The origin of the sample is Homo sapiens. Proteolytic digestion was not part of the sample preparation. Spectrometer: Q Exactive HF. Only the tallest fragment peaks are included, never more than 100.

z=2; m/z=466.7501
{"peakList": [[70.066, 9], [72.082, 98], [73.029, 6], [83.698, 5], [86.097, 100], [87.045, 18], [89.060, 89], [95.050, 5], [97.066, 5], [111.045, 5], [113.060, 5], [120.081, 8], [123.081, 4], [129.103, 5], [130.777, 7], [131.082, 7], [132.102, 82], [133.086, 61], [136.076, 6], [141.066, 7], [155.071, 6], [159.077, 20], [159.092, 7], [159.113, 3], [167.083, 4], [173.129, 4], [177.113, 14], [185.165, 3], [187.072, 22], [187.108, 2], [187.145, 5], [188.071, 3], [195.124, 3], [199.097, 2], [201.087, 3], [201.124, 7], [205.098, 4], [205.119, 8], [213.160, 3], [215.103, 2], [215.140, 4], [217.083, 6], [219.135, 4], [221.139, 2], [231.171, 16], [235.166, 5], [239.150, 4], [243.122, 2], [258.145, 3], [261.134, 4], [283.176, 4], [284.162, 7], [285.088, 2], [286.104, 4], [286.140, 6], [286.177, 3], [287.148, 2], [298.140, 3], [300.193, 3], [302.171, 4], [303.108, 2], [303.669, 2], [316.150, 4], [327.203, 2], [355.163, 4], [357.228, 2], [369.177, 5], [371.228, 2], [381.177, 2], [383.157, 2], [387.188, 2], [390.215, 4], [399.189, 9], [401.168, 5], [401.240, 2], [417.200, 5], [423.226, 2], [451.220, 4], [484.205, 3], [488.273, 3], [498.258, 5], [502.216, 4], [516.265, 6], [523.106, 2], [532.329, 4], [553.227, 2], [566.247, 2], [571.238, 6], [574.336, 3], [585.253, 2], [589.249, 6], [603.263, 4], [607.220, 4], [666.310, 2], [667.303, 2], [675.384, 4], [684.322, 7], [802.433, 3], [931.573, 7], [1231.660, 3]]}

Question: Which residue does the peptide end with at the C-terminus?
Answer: Leucine or isoleucine, L/I.

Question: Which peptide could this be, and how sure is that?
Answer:
1. GEVDTSLVL [very strong]

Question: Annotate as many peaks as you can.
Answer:
  132.102 y1+
  231.171 y2+
  187.072 b2+
  286.140 b3+
  401.168 b4+
  502.216 b5+
  589.249 b6+
  213.160 y2-H2O+
  383.157 b4-H2O+
  484.205 b5-H2O+
  571.238 b6-H2O+
  684.322 b7-H2O+
  159.077 a2+
  258.145 a3+
  173.129 int SL-CO
  187.108 int VD-CO
  201.124 int SL
  215.103 int VD
  217.083 int DT
  284.162 int TSL-H2O
  298.140 int VDT-H2O
  300.193 int SLV
  302.171 int TSL
  316.150 int VDT
  401.240 int TSLV
  417.200 int DTSL
  72.082 imm(V)
  86.097 imm(L/I)

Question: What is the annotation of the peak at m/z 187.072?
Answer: The ion b2+ accounts for m/z 187.072: the first 2 residues (GE), charge 1+.

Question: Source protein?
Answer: Myeloperoxidase (MPO, P05164), residues 55 to 63.